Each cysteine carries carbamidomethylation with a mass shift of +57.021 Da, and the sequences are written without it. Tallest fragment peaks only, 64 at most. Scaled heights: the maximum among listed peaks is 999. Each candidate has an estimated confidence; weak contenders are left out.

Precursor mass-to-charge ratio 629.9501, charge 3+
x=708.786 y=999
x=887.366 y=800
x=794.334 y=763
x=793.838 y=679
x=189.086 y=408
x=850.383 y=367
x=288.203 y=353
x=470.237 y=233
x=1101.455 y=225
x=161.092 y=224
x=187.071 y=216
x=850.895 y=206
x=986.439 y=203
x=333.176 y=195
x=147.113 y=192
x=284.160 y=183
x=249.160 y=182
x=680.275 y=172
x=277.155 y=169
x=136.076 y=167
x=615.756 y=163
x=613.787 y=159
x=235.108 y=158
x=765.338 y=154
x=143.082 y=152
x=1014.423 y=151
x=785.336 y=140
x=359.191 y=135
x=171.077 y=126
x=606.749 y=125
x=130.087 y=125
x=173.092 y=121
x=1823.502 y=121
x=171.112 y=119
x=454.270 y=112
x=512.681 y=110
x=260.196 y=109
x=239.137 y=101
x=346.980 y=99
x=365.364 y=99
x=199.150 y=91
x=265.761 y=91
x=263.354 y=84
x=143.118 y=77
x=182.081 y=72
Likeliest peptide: STLGLGEEDVCQEHGEK - 0.99
Modifications: only the fixed ones; Calculated monoisotopic mass: 1886.8316 Da; Intensity explained: 69%
Matched peaks:
x=708.786 y=999 [y12^2+]
x=887.366 y=800 [y7]
x=794.334 y=763 [y14^2+ iso1]
x=793.838 y=679 [y14^2+]
x=189.086 y=408 [b2]
x=850.383 y=367 [y15^2+]
x=288.203 y=353 [?]
x=470.237 y=233 [y4]
x=1101.455 y=225 [y9]
x=161.092 y=224 [a2]
x=187.071 y=216 [internal GE]
x=850.895 y=206 [?]
x=986.439 y=203 [y8]
x=333.176 y=195 [y3]
x=147.113 y=192 [y1]
x=284.160 y=183 [b3-H2O]
x=249.160 y=182 [?]
x=680.275 y=172 [y11^2+]
x=277.155 y=169 [?]
x=136.076 y=167 [?]
x=615.756 y=163 [y10^2+]
x=613.787 y=159 [?]
x=235.108 y=158 [?]
x=765.338 y=154 [?]
x=143.082 y=152 [?]
x=1014.423 y=151 [?]
x=785.336 y=140 [?]
x=359.191 y=135 [b4]
x=171.077 y=126 [b2-H2O]
x=606.749 y=125 [y10-H2O^2+]
x=130.087 y=125 [y1-NH3]
x=173.092 y=121 [?]
x=1823.502 y=121 [?]
x=171.112 y=119 [internal LG]
x=454.270 y=112 [b5-H2O]
x=512.681 y=110 [?]
x=260.196 y=109 [?]
x=239.137 y=101 [?]
x=346.980 y=99 [?]
x=365.364 y=99 [?]
x=199.150 y=91 [?]
x=265.761 y=91 [?]
x=263.354 y=84 [?]
x=143.118 y=77 [internal LG-CO]
x=182.081 y=72 [?]

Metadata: organism=Homo sapiens. Sample details: material: peripheral blood mononuclear cell nuclear extract; treatment: none (nuclear proteome); extract: nuclear extract, FASP digest; method: label-free, SAX fractionation; fraction: SAX pH 4. Spectra were acquired by HCD fragmentation.